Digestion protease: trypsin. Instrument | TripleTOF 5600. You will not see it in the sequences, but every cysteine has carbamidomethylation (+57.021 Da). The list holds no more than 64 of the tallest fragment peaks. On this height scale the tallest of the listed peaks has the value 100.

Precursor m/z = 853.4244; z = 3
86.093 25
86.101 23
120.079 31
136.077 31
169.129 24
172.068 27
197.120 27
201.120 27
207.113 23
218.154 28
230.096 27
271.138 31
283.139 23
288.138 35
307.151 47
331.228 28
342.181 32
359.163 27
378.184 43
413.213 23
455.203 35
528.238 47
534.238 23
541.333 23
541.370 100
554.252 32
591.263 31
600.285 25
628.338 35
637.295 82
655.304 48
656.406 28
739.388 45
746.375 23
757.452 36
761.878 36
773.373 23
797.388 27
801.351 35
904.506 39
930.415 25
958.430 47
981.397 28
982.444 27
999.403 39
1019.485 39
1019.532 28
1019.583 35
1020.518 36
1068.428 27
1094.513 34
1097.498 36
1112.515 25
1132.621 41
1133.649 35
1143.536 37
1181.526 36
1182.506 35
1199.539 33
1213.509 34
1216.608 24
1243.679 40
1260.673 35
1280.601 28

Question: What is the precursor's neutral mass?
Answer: Neutral mass: 2557.251 Da; formula: (m/z − 1.00728) × 3.

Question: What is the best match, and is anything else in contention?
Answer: LESHSTPCSLSVQLDFTDPLLAK, very high, 99%

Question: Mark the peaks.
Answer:
- L/I immonium, 86.093
- F immonium, 120.079
- y2-17, 201.120
- y2, 218.154
- y3, 331.228
- y5, 541.370
- b5, 554.252
- b11-18^2, 591.263
- b6-18, 637.295
- b6, 655.304
- y6, 656.406
- y7, 757.452
- b14-17^2, 761.878
- y8, 904.506
- b9-18, 981.397
- b9, 999.403
- y9, 1019.532
- b10-18, 1094.513
- b10, 1112.515
- y10, 1132.621
- b11-18, 1181.526
- b11, 1199.539
- y11-17, 1243.679
- y11, 1260.673
- b12-18, 1280.601

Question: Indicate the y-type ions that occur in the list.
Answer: y2, y3, y5, y6, y7, y8, y9, y10 and y11.

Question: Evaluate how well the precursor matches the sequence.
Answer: Against the calculated m/z of 853.4317, the error is -8.6 ppm.

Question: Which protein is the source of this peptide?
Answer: Ectopic P granules protein 5 homolog (EPG5, Q9HCE0), residues 1471 to 1493.